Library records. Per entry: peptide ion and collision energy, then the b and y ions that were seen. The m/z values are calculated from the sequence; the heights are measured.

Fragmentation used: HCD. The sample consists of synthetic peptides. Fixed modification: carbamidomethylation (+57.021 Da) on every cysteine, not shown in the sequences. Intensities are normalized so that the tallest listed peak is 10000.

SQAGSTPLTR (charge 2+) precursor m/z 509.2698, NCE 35
• peak 175.119 / 892 = y1
• peak 216.098 / 5918 = b2
• peak 276.167 / 227 = y2
• peak 287.135 / 875 = b3
• peak 294.179 / 118 = y5++
• peak 344.156 / 97 = b4
• peak 389.251 / 122 = y3
• peak 431.188 / 24 = b5
• peak 486.303 / 2357 = y4
• peak 587.351 / 871 = y5
• peak 674.383 / 1036 = y6
• peak 731.405 / 5063 = y7
• peak 802.442 / 10000 = y8

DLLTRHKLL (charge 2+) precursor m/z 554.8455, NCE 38
• peak 132.102 / 981 = y1
• peak 229.118 / 8096 = b2
• peak 245.186 / 2566 = y2
• peak 342.202 / 1125 = b3
• peak 373.281 / 1282 = y3
• peak 384.248 / 598 = y6++
• peak 432.756 / 9404 = b7++
• peak 440.790 / 1281 = y7++
• peak 489.298 / 6978 = b8++
• peak 497.332 / 512 = y8++
• peak 510.340 / 872 = y4
• peak 599.351 / 5830 = b5
• peak 666.441 / 1696 = y5
• peak 736.410 / 3623 = b6
• peak 767.489 / 10000 = y6
• peak 864.505 / 4546 = b7
• peak 880.573 / 9814 = y7

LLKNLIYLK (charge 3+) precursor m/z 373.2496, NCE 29
• peak 147.113 / 7554 = y1
• peak 227.175 / 1770 = b2
• peak 260.197 / 5864 = y2
• peak 423.260 / 10000 = y3
• peak 446.287 / 3987 = y7++
• peak 469.313 / 2937 = b4
• peak 502.829 / 3450 = y8++
• peak 536.344 / 2186 = y4
• peak 582.397 / 5098 = b5
• peak 649.428 / 1115 = y5
• peak 763.471 / 4412 = y6